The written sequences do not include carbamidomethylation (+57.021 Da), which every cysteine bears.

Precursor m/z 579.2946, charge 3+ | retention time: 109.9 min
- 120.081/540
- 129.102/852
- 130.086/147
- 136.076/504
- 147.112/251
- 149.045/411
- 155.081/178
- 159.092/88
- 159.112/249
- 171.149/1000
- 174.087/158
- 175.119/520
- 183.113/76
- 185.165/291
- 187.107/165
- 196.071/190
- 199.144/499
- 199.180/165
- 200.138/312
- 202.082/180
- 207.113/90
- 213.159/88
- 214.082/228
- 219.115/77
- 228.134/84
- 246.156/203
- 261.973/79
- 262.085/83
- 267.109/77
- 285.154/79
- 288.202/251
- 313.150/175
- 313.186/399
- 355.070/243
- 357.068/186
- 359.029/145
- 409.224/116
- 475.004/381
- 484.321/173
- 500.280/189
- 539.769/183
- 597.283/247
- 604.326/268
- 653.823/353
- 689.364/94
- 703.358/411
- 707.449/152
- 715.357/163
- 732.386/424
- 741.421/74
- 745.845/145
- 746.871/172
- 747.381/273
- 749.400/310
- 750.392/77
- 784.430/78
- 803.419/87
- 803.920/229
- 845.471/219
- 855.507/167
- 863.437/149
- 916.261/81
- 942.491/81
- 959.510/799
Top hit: GSSVVIDNTNPDKFSR
Confidence: 99%
Modifications: none
Chemical formula: C73H118N22O27
Mass error: +4.8 ppm
Explained intensity: 21%
Backbone bonds with an ion: 8 of 15
Source protein: PNK FHA domain-containing protein (TRIADDRAFT_59893, B3S6Q9)
Location: 299-314
Observed mass: 1734.862 Da
Residues whose order the peaks leave open: G1-V4, N8-T9, P11-K13, F14-S15
Fragment annotation:
- 120.081/540 = immonium F
- 129.102/852 = none
- 130.086/147 = none
- 136.076/504 = none
- 147.112/251 = none
- 149.045/411 = none
- 155.081/178 = none
- 159.092/88 = none
- 159.112/249 = none
- 171.149/1000 = none
- 174.087/158 = none
- 175.119/520 = y1
- 183.113/76 = none
- 185.165/291 = none
- 187.107/165 = none
- 196.071/190 = none
- 199.144/499 = none
- 199.180/165 = none
- 200.138/312 = none
- 202.082/180 = none
- 207.113/90 = none
- 213.159/88 = none
- 214.082/228 = b3-H2O
- 219.115/77 = none
- 228.134/84 = none
- 246.156/203 = none
- 261.973/79 = none
- 262.085/83 = none
- 267.109/77 = none
- 285.154/79 = none
- 288.202/251 = none
- 313.150/175 = b4-H2O
- 313.186/399 = none
- 355.070/243 = none
- 357.068/186 = none
- 359.029/145 = none
- 409.224/116 = y3
- 475.004/381 = none
- 484.321/173 = none
- 500.280/189 = none
- 539.769/183 = y9++
- 597.283/247 = y10++
- 604.326/268 = none
- 653.823/353 = y11++
- 689.364/94 = none
- 703.358/411 = y12++
- 707.449/152 = none
- 715.357/163 = none
- 732.386/424 = none
- 741.421/74 = none
- 745.845/145 = none
- 746.871/172 = none
- 747.381/273 = none
- 749.400/310 = y6
- 750.392/77 = none
- 784.430/78 = none
- 803.419/87 = none
- 803.920/229 = none
- 845.471/219 = none
- 855.507/167 = none
- 863.437/149 = y7
- 916.261/81 = none
- 942.491/81 = none
- 959.510/799 = none

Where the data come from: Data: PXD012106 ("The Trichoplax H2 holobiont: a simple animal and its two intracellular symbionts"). The analysed material came from Trichoplax sp. H2. Sample conditions: material: whole animals. Cleaved with trypsin. The peptide ions were fragmented by HCD; the mass spectrometer was Q Exactive.